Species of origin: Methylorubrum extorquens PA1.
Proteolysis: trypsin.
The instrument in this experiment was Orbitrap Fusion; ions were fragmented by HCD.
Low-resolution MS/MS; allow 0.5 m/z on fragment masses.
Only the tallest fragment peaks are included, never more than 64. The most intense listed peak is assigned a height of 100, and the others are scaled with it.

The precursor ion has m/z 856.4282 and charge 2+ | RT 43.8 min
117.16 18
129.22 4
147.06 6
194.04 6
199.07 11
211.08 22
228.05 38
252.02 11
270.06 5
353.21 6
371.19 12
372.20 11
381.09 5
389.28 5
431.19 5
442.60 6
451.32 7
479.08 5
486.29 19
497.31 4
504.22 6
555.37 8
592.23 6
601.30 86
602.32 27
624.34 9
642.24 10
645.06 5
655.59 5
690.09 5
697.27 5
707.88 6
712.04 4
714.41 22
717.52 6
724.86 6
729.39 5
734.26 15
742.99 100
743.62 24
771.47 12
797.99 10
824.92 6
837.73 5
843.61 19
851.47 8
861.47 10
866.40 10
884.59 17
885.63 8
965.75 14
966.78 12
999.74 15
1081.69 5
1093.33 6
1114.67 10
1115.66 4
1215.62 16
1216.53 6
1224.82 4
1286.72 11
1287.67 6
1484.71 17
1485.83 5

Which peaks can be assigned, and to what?
y1 147.06, y3 389.28, y4 504.22, y5 601.30, y6 714.41, y7 843.61, y9 999.74, y10 1114.67, y11 1215.62, y12 1286.72, y14 1484.71, y14 2+ 742.99, b2 228.05, b5 497.31, y1-H2O 129.22, y3-H2O 371.19, y4-H2O 486.29, y6-NH3 697.27, y15-H2O 2+ 797.99, b2-NH3 211.08, b9-H2O 851.47, y5 isotope 602.32, y10 isotope 1115.66, y11 isotope 1216.53, y12 isotope 1287.67, y14 isotope 1485.83

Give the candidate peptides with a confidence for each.
VQPTATDGVEIPDQNK [confident, 99%]

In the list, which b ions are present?
b2 and b5.